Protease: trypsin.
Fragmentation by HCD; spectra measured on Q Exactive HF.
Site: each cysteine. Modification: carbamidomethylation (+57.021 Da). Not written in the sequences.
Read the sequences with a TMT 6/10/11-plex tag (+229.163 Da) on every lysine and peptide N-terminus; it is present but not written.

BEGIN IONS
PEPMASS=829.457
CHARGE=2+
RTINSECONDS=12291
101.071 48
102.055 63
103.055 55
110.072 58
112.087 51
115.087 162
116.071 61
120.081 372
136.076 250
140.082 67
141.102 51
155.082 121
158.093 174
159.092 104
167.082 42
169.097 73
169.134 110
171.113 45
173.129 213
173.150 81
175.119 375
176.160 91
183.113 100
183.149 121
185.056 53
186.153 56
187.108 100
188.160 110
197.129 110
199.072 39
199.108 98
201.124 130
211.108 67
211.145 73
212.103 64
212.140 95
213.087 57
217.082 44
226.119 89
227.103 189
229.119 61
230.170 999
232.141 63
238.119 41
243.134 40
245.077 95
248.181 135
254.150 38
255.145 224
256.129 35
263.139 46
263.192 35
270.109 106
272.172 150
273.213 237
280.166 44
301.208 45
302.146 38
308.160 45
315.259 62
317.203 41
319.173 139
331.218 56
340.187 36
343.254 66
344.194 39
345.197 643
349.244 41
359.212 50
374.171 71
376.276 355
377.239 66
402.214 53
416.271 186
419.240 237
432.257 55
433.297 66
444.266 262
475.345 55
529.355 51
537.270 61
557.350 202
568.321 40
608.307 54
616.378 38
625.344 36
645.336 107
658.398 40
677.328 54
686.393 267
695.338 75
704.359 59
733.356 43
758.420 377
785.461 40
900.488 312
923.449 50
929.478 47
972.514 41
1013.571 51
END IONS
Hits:
1. DVLDVELPEFPR (confidence 99%)
PTMs: only the fixed ones; Theoretical neutral mass: 1656.8926 Da; Bonds covered: 8 of 11; Order taken from the database: D4-E6, P8-E9
Peak assignments: {"imm. E": 102.06, "imm. R-NH3": 112.09, "imm. F": 120.08, "y1-NH3": 158.09, "y1": 175.12, "whole tag": 230.17, "y2-NH3": 255.15, "y2": 272.17, "a1": 317.20, "internal-ELP": 340.19, "b1": 345.20, "internal-PEF": 374.17, "y3-NH3": 402.21, "a2": 416.27, "y3": 419.24, "b2": 444.27, "a3": 529.36, "b3": 557.35, "y5": 645.34, "y6": 758.42, "b6": 900.49, "b7": 1013.57}
Likely co-fragmented peptide: FCASLDEVSINGPTM[+15.9949]ALISGR (3+, m/z 828.42): y2 232.14, y3 319.17, y4 432.26, b2 537.27, b3 608.31, y6 616.38, b4 695.34, b6 923.45